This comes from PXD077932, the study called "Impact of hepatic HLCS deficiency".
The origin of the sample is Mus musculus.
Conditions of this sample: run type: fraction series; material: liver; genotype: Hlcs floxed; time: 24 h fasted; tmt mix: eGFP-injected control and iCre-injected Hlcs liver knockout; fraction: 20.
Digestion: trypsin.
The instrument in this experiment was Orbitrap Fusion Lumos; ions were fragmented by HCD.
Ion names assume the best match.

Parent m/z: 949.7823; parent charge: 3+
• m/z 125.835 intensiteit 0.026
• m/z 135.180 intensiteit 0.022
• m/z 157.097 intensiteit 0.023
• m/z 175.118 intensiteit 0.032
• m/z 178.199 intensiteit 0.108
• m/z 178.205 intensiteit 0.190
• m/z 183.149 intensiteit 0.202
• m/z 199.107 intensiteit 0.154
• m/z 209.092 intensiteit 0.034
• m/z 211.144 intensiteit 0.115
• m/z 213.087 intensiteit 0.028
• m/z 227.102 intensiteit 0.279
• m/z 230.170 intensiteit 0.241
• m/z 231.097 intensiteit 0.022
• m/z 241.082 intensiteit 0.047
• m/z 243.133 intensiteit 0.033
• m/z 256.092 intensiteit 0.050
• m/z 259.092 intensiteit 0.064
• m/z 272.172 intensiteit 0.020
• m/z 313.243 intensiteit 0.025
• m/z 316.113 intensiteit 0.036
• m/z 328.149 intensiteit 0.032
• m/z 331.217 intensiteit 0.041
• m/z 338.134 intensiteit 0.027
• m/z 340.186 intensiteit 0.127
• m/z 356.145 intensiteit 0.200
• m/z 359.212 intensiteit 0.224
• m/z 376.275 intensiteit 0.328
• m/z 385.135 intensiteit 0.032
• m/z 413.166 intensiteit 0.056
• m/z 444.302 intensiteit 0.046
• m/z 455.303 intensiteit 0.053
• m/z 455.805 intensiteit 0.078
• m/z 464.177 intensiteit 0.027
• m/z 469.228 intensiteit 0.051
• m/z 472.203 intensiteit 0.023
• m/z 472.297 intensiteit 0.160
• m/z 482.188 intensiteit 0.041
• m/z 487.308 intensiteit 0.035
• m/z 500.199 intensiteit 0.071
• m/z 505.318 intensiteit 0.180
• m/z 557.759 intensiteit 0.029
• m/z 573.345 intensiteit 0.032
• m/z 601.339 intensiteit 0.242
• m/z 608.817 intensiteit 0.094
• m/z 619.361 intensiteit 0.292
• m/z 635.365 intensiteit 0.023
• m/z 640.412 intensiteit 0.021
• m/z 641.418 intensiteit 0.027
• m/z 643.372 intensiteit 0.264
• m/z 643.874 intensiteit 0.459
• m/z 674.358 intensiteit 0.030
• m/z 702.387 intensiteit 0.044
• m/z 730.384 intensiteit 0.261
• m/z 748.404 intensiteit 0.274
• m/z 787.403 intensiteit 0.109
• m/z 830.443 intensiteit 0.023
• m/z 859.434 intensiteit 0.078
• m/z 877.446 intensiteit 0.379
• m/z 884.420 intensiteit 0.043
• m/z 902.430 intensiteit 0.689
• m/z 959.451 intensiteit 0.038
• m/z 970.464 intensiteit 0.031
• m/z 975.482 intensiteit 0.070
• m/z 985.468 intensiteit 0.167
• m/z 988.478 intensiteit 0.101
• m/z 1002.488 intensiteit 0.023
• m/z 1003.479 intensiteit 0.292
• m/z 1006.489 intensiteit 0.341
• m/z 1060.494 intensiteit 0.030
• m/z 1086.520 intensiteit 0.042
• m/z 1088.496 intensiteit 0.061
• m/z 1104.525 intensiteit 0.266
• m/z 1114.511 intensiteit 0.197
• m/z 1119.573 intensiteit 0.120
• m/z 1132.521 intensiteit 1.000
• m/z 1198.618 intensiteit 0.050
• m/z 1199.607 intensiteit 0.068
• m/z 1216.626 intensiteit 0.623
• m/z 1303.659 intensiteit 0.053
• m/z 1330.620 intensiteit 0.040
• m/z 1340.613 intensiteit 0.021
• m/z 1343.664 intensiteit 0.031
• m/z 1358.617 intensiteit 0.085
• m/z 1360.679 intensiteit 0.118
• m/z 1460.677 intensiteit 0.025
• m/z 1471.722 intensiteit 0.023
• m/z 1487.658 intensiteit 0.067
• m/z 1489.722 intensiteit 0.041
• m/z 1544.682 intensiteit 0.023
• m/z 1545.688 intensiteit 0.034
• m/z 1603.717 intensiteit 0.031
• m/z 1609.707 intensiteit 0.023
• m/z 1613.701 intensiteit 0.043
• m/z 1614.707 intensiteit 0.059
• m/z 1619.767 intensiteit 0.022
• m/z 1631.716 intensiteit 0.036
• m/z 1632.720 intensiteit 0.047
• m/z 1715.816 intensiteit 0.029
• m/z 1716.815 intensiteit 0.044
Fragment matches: 376.275 is y1, 505.318 is y2, 619.361 is y3, 748.404 is y4, 877.446 is y5, 1006.489 is y6, 1119.573 is y7, 1216.626 is y8, 608.817 is y8 2+, 1303.659 is y9, 1360.679 is y10, 1489.722 is y11, 1715.816 is y13, 359.212 is b1, 472.297 is b2, 601.339 is b3, 730.384 is b4, 787.403 is b5, 902.430 is b6, 1003.479 is b7, 1132.521 is b8, 1358.617 is b10, 1487.658 is b11, 1544.682 is b12, 1631.716 is b13, 487.308 is y2-H2O, 859.434 is y5-H2O, 988.478 is y6-H2O, 1198.618 is y8-H2O, 1199.607 is y8-NH3, 1343.664 is y10-NH3, 1471.722 is y11-H2O, 884.420 is b6-H2O, 985.468 is b7-H2O, 1114.511 is b8-H2O, 1340.613 is b10-H2O, 1613.701 is b13-H2O, 331.217 is a1, 444.302 is a2, 573.345 is a3, 702.387 is a4, 975.482 is a7, 1104.525 is a8, 1330.620 is a10, 1603.717 is a13, 183.149 is PL-CO internal, 199.107 is EP-CO internal, 209.092 is EP-H2O internal, 211.144 is PL internal, 213.087 is TE-H2O internal, 227.102 is EP internal, 231.097 is TE internal, 241.082 is EE-H2O internal, 243.133 is IE internal, 259.092 is EE internal, 316.113 is EEG internal, 328.149 is TEP internal, 338.134 is EPE-H2O internal, 340.186 is PLE internal, 356.145 is EPE internal, 413.166 is PEEG internal, 469.228 is PLEE internal, 500.199 is PEEGS internal, 230.170 is tag ion, 1545.688 is b12 iso1, 1614.707 is b13-H2O iso1, 1632.720 is b13 iso1, 1716.815 is y13 iso1
Best match: (tmt)-EIEEGDTEPEEGSPLEEENEK(tmt)
Conf.: very high, 99%
Lower-ranked matches: n/a
Mods: a TMT 6/10/11-plex tag on the N-terminus and a TMT 6/10/11-plex tag on K21; Molecular formula: C113[13C]8H189N25[15N]2O51; Calculated mass: 2846.3235 Da; Precursor error: +0.6 ppm; Observed mass: 2846.325 Da